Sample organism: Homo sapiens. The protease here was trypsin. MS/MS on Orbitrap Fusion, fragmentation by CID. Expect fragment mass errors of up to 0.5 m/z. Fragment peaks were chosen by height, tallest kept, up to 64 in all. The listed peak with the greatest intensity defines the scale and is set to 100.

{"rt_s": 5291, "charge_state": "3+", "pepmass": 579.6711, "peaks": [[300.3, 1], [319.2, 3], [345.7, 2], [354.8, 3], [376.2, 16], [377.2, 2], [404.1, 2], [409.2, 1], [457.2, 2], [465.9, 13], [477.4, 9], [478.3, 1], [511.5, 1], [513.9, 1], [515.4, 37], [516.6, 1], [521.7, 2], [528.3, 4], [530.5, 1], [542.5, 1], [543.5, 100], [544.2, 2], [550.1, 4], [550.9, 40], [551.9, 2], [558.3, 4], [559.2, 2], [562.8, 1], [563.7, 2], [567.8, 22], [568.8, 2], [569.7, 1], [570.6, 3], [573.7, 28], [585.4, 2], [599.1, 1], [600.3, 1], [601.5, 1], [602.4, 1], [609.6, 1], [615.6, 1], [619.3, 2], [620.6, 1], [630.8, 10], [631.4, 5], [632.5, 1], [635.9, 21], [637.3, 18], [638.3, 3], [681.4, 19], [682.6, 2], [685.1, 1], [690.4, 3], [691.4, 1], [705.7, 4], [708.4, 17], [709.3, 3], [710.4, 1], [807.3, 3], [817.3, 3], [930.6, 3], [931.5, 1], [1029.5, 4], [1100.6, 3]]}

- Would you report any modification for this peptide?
  Yes. On the peptide: a TMT 6/10/11-plex tag on the N-terminus, carbamidomethylation on C10 and a TMT 6/10/11-plex tag on K12.

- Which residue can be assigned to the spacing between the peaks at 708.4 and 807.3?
  The gap is 98.9, which matches valine (V), residue mass 99.1.

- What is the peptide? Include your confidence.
  [+229.1629]-ALSTSQLVAC[+57.0215]TK[+229.1629]
Estimated probability: 99%
Runners-up: none in contention

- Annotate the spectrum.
  319.2: y3(2+)
354.8: y4(2+)
376.2: y1
377.2: y1 M+1
404.1: y5(2+)
465.9: b7(2+)
477.4: y2
478.3: y2 M+1
515.4: b8(2+)
550.9: b9(2+)
573.7: parent-18(3+)
630.8: b10(2+)
637.3: y3
638.3: y3 M+1
681.4: b11(2+)
690.4: y4-18
691.4: y4-18 M+1
708.4: y4
709.3: y4 M+1
807.3: y5
817.3: b6
930.6: b7
931.5: b7 M+1
1029.5: b8
1100.6: b9